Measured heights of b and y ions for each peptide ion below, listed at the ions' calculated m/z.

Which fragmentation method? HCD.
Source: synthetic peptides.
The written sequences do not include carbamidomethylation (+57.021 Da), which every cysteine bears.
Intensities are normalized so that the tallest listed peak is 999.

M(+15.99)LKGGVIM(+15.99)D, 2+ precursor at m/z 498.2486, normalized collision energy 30
	134.045,40 "y1"
	261.127,180 "b2"
	281.080,999 "y2"
	301.670,20 "b6^2+"
	358.212,70 "b7^2+"
	389.222,40 "b3"
	394.164,160 "y3"
	431.730,90 "b8^2+"
	446.243,20 "b4"
	503.265,30 "b5"
	602.333,729 "b6"
	715.417,879 "b7"
	735.371,70 "y7"
	862.453,10 "b8"

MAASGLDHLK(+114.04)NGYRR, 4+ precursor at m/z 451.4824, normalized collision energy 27
	175.119,80 "y1"
	203.085,300 "b2"
	274.122,60 "b3"
	276.156,150 "y4^2+"
	333.178,20 "y5^2+"
	386.548,90 "y8^3+"
	392.176,10 "b8^2+"
	424.890,50 "y9^3+"
	454.246,90 "y6^2+"
	462.585,80 "y10^3+"
	481.592,330 "y11^3+"
	510.603,969 "y12^3+"
	534.282,899 "y13^3+"
	551.305,60 "y4"
	557.961,380 "y14^3+"
	579.318,440 "y8^2+"
	636.831,440 "y9^2+"
	693.373,120 "y10^2+"
	721.884,470 "y11^2+"
	765.400,999 "y12^2+"
	800.919,140 "y13^2+"

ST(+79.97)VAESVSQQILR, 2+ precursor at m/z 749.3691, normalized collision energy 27
	175.119,190 "y1"
	269.053,70 "b2"
	288.203,170 "y2"
	368.122,70 "b3"
	401.287,120 "y3"
	439.159,140 "b4"
	529.346,160 "y4"
	565.812,20 "y10^2+"
	568.201,40 "b5"
	657.404,170 "y5"
	744.436,999 "y6"
	843.505,380 "y7"
	930.537,819 "y8"
	1059.579,629 "y9"
	1130.616,789 "y10"
	1229.685,80 "y11"

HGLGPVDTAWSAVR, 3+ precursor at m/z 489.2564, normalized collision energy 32
	175.119,130 "y1"
	195.088,50 "b2"
	231.627,140 "b5^2+"
	274.187,50 "y2"
	281.161,50 "b6^2+"
	308.172,50 "b3"
	309.672,40 "y5^2+"
	338.674,40 "b7^2+"
	345.224,140 "y3"
	365.193,549 "b4"
	389.198,50 "b8^2+"
	432.257,669 "y4"
	462.246,40 "b5"
	561.314,360 "b6"
	618.336,999 "y5"
	676.341,320 "b7"
	689.373,240 "y6"
	777.389,110 "b8"
	790.421,110 "y7"
	848.426,160 "b9"
	905.448,110 "y8"